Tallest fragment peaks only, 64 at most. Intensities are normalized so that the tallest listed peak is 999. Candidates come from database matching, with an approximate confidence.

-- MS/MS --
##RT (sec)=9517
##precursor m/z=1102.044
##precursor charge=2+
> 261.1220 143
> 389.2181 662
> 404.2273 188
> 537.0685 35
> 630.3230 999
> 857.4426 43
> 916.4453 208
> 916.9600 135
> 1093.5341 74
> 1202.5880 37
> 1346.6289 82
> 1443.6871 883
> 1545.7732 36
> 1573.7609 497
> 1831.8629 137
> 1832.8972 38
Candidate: GVSQPYKPSTWDQVPEWAK
Estimated probability: 0.90
Chemical formula: C102H147N25O30
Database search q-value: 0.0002
Source protein: ABC transporter, periplasmic binding protein (PP_1726, Q88M48)
Residues: 107-125
Taxon: Pseudomonas putida
Measured neutral mass: 2202.073 Da
Residues whose order the peaks leave open: G1-Q4, P5-K7, S9-D12, Q13-V14, P15-E16, W17-K19
Fragment matches: 261.1220: int(PY) | 389.2181: int(PYK) | 404.2273: y3 | 630.3230: y5 | 857.4426: b8 | 916.4453: y15²⁺ | 1093.5341: p-NH3²⁺ | 1346.6289: b12 | 1443.6871: y12 | 1573.7609: b14

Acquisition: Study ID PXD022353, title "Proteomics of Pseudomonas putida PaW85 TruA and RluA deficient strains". This one is from Pseudomonas putida KT2440. Sample conditions: strain: PaW85 (KT2440 isogenic); material: whole cells; genotype: truA deletion; medium: M9 glucose + casamino acids; time: mid-log phase. The proteins had been digested by trypsin. The experiment used LTQ Orbitrap XL as its mass spectrometer.